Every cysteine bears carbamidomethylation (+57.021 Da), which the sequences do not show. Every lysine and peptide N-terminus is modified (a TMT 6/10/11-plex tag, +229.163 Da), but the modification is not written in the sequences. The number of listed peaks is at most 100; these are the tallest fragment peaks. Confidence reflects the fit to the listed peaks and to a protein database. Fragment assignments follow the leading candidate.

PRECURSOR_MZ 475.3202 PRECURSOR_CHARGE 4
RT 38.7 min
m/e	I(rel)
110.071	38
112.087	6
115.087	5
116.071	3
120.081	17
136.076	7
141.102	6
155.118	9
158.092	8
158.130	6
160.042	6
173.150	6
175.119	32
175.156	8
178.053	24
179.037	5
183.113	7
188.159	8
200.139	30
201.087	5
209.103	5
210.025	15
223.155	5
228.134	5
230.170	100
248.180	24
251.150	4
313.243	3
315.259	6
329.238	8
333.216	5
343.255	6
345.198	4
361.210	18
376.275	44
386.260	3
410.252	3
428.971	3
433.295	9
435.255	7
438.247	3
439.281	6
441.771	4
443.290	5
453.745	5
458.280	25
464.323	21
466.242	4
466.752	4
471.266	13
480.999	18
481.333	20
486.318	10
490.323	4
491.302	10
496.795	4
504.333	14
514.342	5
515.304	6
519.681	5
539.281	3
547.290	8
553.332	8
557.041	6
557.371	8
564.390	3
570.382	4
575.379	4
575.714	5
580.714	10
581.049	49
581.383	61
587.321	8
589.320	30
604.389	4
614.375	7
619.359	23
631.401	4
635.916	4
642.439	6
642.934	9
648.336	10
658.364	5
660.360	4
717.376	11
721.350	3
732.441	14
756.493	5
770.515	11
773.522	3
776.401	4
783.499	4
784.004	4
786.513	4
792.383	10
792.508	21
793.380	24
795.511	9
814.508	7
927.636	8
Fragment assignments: tag ion 230.170, a(1) 315.259, b(1) 343.255, y(1) 376.275, y(5)(3+) 428.971, b(2) 458.280, y(4)(2+) 464.323, y(7)(3+) 480.999, y(7)(3+) M+1 481.333, b(5)(2+) 486.318, b(3) 515.304, b(4) 614.375, y(4) 927.636
Assignment: LDGVKPPKK (probable, 90%)
Monoisotopic mass: 1897.2536 Da
Precursor mass error: -1.0 ppm
Intensity explained: 24%
Stretches of unproven order: P6-K8

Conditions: Digestion enzyme: trypsin.